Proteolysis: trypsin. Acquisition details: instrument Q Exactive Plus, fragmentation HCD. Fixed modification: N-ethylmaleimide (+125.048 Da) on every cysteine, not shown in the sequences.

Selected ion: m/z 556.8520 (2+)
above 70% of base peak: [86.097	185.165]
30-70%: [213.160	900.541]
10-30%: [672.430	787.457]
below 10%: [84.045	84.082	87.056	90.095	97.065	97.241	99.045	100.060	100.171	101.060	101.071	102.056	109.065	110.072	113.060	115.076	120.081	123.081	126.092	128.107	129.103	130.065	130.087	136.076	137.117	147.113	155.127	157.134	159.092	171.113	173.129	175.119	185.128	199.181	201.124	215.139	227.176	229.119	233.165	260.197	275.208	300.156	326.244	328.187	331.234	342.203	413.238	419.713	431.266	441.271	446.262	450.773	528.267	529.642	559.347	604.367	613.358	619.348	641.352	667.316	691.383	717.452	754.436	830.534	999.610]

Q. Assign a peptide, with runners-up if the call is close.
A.
  IVIDLIDAIK - 0.99

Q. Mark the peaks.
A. 84.082: imm. K-NH3; 86.097: imm. L/I; 129.103: y1-H2O; 130.087: y1-NH3; 147.113: y1; 157.134: internal AI-CO; 185.128: internal AI; 185.165: a2; 199.181: internal LI-CO; 201.124: internal ID-CO; 213.160: b2; 227.176: internal LI; 229.119: internal ID; 260.197: y2; 300.156: internal IDA; 326.244: b3; 328.187: internal VID; 331.234: y3; 342.203: internal IDL; 413.238: internal LIDA; 441.271: b4; 446.262: y4; 450.773: y8²⁺; 559.347: y5; 672.430: y6; 787.457: y7; 900.541: y8; 999.610: y9

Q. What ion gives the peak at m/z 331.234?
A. m/z 331.234: y3, the last 3 residues (AIK), charge 1+.